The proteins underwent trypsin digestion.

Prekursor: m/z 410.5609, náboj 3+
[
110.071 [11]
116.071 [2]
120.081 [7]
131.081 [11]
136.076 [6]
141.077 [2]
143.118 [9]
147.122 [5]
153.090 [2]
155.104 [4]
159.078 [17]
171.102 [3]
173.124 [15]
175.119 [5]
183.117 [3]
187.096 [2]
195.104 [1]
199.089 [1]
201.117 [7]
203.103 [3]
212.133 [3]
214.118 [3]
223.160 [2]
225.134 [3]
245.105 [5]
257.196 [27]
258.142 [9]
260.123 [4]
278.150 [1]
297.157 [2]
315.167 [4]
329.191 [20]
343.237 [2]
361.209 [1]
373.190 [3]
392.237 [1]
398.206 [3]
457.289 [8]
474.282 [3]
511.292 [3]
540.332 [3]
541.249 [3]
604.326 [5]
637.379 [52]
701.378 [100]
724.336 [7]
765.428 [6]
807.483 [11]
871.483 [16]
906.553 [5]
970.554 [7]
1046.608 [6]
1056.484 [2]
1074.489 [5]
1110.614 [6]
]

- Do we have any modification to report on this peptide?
  Yes, it has oxidation on M8.

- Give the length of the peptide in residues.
  12 residues.

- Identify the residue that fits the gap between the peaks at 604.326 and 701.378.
  Observed difference: 97.052. Matching residue: proline (P). Residue mass: 97.053.

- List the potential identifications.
  TGTVGIPM(+15.99)KPGR
Confidence: 99%
Could also be: none

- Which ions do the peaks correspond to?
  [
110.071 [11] [?]
116.071 [2] [?]
120.081 [7] [?]
131.081 [11] [a2]
136.076 [6] [?]
141.077 [2] [?]
143.118 [9] [?]
147.122 [5] [?]
153.090 [2] [?]
155.104 [4] [?]
159.078 [17] [b2]
171.102 [3] [?]
173.124 [15] [?]
175.119 [5] [y1]
183.117 [3] [?]
187.096 [2] [?]
195.104 [1] [?]
199.089 [1] [?]
201.117 [7] [?]
203.103 [3] [?]
212.133 [3] [?]
214.118 [3] [?]
223.160 [2] [?]
225.134 [3] [?]
245.105 [5] [?]
257.196 [27] [?]
258.142 [9] [?]
260.123 [4] [b3]
278.150 [1] [?]
297.157 [2] [?]
315.167 [4] [int GTVG]
329.191 [20] [y3]
343.237 [2] [?]
361.209 [1] [?]
373.190 [3] [int PM(+15.99)K]
392.237 [1] [?]
398.206 [3] [b5-H2O]
457.289 [8] [y4]
474.282 [3] [?]
511.292 [3] [b6-H2O]
540.332 [3] [?]
541.249 [3] [?]
604.326 [5] [y5]
637.379 [52] [y6-CH4SO]
701.378 [100] [y6]
724.336 [7] [?]
765.428 [6] [?]
807.483 [11] [y8-CH4SO]
871.483 [16] [y8]
906.553 [5] [y9-CH4SO]
970.554 [7] [y9]
1046.608 [6] [?]
1056.484 [2] [?]
1074.489 [5] [?]
1110.614 [6] [y11-H2O]
]

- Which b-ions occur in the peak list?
  b2 and b3.

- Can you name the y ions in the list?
  y1, y3, y4, y5, y6, y8 and y9.